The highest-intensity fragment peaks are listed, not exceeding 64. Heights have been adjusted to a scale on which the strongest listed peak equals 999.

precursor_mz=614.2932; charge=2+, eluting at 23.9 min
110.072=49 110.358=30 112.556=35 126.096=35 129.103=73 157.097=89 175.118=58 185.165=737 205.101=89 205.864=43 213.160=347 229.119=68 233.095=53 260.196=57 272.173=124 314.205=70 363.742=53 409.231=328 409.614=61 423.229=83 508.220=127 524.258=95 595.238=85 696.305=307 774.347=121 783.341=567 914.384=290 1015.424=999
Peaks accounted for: y1 = 175.12; y2 = 272.17; y3 = 409.23; y4 = 524.26; y6 = 696.31; y7 = 783.34; y8 = 914.38; y9 = 1015.42; y9^2 = 508.22; b2 = 213.16; b3 = 314.21; a2 = 185.17; internal-TM-CO = 205.10; internal-TM = 233.10; immonium H = 110.07
Peptide: VITMSGDDHPR
Confidence: secure
Monoisotopic mass: 1226.5714 Da; Explained intensity: 84%; Bonds covered: 8 of 10; Organism: Homo sapiens; Observed mass: 1226.572 Da; Order not fixed by the main ion series: V1-I2, G6-D7

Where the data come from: This one is from Homo sapiens. Ions fragmented via HCD.